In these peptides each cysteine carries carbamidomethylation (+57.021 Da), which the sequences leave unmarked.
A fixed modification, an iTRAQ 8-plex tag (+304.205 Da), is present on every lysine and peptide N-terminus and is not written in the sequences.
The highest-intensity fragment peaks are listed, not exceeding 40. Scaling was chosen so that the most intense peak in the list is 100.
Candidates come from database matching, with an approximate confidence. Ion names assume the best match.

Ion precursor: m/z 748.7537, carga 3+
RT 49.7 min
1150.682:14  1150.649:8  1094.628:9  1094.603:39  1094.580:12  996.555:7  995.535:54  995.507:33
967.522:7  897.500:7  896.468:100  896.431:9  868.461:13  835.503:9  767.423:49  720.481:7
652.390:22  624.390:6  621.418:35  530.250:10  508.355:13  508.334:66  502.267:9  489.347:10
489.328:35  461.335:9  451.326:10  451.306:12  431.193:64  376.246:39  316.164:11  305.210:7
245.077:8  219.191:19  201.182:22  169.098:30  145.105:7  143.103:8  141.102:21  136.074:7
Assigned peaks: 451.326 -> y1+ +K, 508.334 -> y2+ +G, 621.418 -> y3+ +L, 720.481 -> y4+ +V, 835.503 -> y5+ +D, 1150.682 -> y8+ +PAF, 376.246 -> b1+ +A, 489.328 -> b2+ +L, 652.390 -> b3+ +Y, 767.423 -> b4+ +D, 896.468 -> b5+ +E, 995.535 -> b6+ +V, 1094.603 -> b7+ +V, 461.335 -> a2+, 624.390 -> a3+, 868.461 -> a5+, 141.102 -> PA-CO internal, 169.098 -> PA internal, 316.164 -> PAF internal, 136.074 -> immonium Y, 305.210 -> tag ion
Putative IDs:
1. ALYDEVVPAFDVLGK (confidence 99%)
Mods: only the fixed ones
Chemical formula: C91[13C]14H166N22[15N]2O29
Mass error: -12.0 ppm
Bond coverage: 12 of 14
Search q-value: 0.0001
Measured neutral mass: 2243.239 Da
Residues the ladder does not order: P8-F10

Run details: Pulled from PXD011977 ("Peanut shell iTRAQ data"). Taxonomy: Arachis hypogaea. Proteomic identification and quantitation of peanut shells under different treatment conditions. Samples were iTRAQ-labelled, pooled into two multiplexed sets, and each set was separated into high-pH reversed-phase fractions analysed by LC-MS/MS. Sample details: run type: fraction series; material: shell; extract: high-pH reversed-phase peptide fraction; itraq channels: mixed treatment conditions. Enzyme used for proteolysis: trypsin. Spectrometer: TripleTOF 5600.